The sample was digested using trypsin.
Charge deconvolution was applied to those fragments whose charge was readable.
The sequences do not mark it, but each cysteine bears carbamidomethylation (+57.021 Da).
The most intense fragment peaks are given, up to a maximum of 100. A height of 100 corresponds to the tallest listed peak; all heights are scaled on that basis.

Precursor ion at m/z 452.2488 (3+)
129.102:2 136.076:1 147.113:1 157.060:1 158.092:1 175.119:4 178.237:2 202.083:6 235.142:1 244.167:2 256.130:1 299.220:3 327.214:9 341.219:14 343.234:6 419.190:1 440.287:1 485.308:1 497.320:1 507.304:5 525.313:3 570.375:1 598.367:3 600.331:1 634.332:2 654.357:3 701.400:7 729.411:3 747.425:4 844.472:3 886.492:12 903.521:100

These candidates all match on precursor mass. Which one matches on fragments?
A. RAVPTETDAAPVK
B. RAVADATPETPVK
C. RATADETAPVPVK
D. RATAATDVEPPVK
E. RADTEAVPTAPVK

Best fit: A

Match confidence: 99%
Labelled peaks: {"327.214": "b(3)", "343.234": "y(3)", "507.304": "b(5)-H2O", "654.357": "b(6)", "299.220": "a(3)", "525.313": "b(5)", "129.102": "y(1)-H2O", "497.320": "a(5)", "485.308": "y(5)", "147.113": "y(1)", "600.331": "y(6)"}